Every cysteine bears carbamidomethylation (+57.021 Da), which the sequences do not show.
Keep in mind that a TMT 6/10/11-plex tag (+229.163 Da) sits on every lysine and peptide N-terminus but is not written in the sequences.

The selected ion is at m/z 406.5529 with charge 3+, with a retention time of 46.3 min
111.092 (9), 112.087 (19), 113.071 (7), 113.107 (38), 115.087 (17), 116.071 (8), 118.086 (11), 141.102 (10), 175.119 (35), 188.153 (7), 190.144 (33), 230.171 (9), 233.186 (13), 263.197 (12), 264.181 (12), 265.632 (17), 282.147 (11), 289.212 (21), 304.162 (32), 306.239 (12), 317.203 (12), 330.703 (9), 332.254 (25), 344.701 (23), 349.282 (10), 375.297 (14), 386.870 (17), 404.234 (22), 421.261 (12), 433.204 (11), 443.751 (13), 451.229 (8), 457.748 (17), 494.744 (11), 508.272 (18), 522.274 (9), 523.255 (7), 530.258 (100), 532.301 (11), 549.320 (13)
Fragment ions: {"y1 +R": 175.119, "y2 +E": 304.162, "y3 +E": 433.204, "y4 +P": 530.258, "y4 2+": 265.632, "y7 2+ +SQR": 451.229, "b1 +S": 317.203, "b2 +S": 404.234, "b4 2+ +QR": 344.701, "b6 2+ +PE": 457.748, "b7 2+ +E": 522.274, "imm(R-NH3)": 112.087, "cleaved tag": 230.171}
Proposed peptide: SSQRPEER
Estimated confidence: near certain
Modified residues: only the fixed ones; Precursor mass error: +0.5 ppm; Share of listed intensity explained: 45%; Backbone bonds with an ion: 6 of 7; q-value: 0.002; Order not fixed by the main ion series: Q3-R4

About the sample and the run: The sample derives from Synechococcus elongatus PCC 7942 = FACHB-805. Recorded for this sample: strain: PCC 7942; time: dawn; extract: soluble supernatant fraction. The proteins were cleaved with trypsin. Which instrument and fragmentation? Orbitrap Fusion Lumos and HCD.